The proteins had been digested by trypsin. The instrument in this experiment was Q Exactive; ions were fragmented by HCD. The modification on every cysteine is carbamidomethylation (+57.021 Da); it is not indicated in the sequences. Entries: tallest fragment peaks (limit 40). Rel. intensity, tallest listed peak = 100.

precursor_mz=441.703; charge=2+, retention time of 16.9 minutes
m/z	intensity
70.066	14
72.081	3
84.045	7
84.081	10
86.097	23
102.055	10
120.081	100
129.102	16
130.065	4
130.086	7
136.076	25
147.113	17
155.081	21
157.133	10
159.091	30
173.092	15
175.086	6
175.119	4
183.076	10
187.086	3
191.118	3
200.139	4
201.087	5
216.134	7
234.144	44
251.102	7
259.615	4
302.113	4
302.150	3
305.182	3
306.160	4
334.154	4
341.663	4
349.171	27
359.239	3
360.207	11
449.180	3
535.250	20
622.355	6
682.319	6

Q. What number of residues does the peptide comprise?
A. Number of residues: 7.

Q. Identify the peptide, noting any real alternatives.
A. EAFWDSK (confident, 99%)

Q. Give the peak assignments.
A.
y1 147.113
y2 234.144
y3 349.171
y4 535.250
y5 682.319
y5++ 341.663
b2 201.087
y1-H2O 129.102
y1-NH3 130.086
y2-H2O 216.134
y4-NH3++ 259.615
b2-H2O 183.076
a1 102.055
a2 173.092
internal-WD 302.113
internal-FW-CO 306.160
internal-FW 334.154
internal-FWD 449.180
immonium E-H2O 84.045
immonium K-NH3 84.081
immonium F 120.081
immonium W 159.091

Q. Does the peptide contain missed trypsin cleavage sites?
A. The peptide contains none.

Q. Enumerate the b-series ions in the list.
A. b2.